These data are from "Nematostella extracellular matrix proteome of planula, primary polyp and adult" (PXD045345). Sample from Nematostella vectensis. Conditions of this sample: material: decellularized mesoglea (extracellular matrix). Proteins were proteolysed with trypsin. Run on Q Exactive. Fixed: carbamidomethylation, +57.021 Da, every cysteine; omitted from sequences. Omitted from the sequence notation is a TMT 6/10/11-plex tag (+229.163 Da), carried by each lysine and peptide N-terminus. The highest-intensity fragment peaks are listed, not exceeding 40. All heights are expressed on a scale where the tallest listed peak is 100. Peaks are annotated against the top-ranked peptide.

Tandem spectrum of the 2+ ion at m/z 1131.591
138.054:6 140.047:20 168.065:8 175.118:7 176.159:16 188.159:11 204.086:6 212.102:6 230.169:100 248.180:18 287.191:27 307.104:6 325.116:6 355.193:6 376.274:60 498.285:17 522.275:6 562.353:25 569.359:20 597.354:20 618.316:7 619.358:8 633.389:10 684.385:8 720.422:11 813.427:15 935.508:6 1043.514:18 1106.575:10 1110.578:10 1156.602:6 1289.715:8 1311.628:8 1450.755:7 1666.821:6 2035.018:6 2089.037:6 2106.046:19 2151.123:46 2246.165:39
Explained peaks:
m/z 230.169: cleaved tag
m/z 287.191: b1
m/z 376.274: y1
m/z 498.285: b3
m/z 562.353: y2
m/z 569.359: a4
m/z 597.354: b4
m/z 633.389: y3
m/z 684.385: b5
m/z 720.422: y4
m/z 813.427: b6
m/z 935.508: y7
m/z 1043.514: b8
m/z 1106.575: y9
m/z 1156.602: b9
Leading candidate: GPNVSETEIGNGGTSAWK, probability 99%
Mods: only the fixed ones; Theoretical neutral mass: 2261.1694 Da; Share of listed intensity explained: 54%; Cleavages seen: 12 of 17; Source protein: Protein transport protein SEC23 (NEMVEDRAFT_v1g187740, A7SB00); Position in protein: 434-451; Taxon: Nematostella vectensis